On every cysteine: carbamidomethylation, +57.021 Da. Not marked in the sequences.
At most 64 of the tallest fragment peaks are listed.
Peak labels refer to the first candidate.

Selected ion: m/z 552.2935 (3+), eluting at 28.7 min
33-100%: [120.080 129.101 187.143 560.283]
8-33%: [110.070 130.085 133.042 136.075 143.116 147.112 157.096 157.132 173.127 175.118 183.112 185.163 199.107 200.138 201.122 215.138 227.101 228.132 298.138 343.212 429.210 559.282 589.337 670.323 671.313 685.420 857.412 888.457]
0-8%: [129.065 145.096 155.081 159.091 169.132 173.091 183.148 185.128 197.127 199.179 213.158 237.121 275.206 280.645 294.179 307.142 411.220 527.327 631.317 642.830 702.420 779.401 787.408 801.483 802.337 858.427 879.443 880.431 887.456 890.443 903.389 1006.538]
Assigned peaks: 147.112 -> y1 | 275.206 -> y2 | 685.420 -> y6 | 343.212 -> y6++ | 228.132 -> b2 | 129.101 -> y1-H2O | 130.085 -> y1-NH3 | 200.138 -> a2
ID: INLNDGDEVPEALKK
Chance of being right: 0.90
Modifications: none
Theoretical neutral mass: 1653.8574 Da
Error: +0.8 ppm
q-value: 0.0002
Observed mass: 1653.859 Da

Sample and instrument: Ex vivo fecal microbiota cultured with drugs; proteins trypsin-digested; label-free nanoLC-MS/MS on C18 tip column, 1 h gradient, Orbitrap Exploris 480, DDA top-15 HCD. Sample details: organism: human gut metagenome; material: feces (ex vivo cultured gut microbiota). The protease here was trypsin. Instrument: Orbitrap Exploris 480, HCD.